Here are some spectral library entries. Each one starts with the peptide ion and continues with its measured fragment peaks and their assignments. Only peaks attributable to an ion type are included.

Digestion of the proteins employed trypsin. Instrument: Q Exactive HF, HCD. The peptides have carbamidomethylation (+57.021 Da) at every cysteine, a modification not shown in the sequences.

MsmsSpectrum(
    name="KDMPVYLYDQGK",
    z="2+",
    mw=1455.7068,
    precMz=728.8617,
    mz=np.array([129.1022,147.1124,186.1231,204.1348,226.1187,244.1293,315.1660,332.1913,357.1597,375.1682,447.2213,610.2836,720.3539,723.3710,734.3508,886.4271,1082.5510,1125.5403,1213.6018]),
    relInt=np.array([995,167,231,160,167,175,188,440,178,562,123,277,164,259,163,459,999,274,148]),
    ion=["y1-H2O","y1","y2-H2O","y2","b2-H2O","b2","y3-NH3","y3","b3-H2O","b3","y4","y5","precursor-NH3^2","y6","b6","y7","y9","b9","y10"]
)
Est. probability: 0.99

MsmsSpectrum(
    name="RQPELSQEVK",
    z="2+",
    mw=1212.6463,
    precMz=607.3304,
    mz=np.array([102.0550,129.1024,130.0860,147.1131,246.1812,285.1647,357.2137,411.2151,511.2630,624.3466,711.3779,839.4382,968.4787,1039.5558,1067.5480]),
    relInt=np.array([79,413,253,582,702,59,51,68,100,291,72,203,999,83,440]),
    ion=["Imm-E","y1-H2O","y1-NH3","y1","y2","b2","y3-H2O","b7-H2O^2","b4","b5","b6","b7","b8","a9","b9"]
)
Est. probability: 0.99

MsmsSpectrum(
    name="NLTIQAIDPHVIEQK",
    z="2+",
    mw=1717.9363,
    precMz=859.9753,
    mz=np.array([147.1123,200.1043,200.1395,215.1389,228.1345,242.1493,258.1422,275.1719,301.1875,311.1711,329.1809,343.1963,404.2116,414.2332,424.2534,442.2630,447.2709,517.2944,624.3331,641.3610,850.4763,965.5112,1078.5720,1149.6292,1260.6492,1277.6903,1390.7648,1491.8242]),
    relInt=np.array([55,39,301,93,474,54,47,56,46,699,340,70,97,46,359,48,37,214,60,146,999,281,257,311,228,303,185,57]),
    ion=["y1","int(QA)","a2","int(LT)","b2","int(IQ)","y2-NH3","y2","a3","b3-H2O","b3","int(TIQ)","y3","int(TIQA)","b4-H2O","b4","int(PHVI)","y4","b6-NH3","b6","y7","y8","y9","y10","y11-NH3","y11","y12","y13"]
)
Est. probability: 0.99

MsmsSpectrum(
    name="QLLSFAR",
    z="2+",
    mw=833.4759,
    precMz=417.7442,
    mz=np.array([120.0810,158.0913,175.1196,214.1552,224.1392,242.1480,246.1550,393.2245,408.7402,480.2560,593.3412,706.4200]),
    relInt=np.array([268,74,360,264,136,77,78,310,677,999,908,104]),
    ion=["Imm-F","y1-NH3","y1","a2","b2-H2O","b2","y2","y3","precursor-H2O^2","y4","y5","y6"]
)
Est. probability: 0.98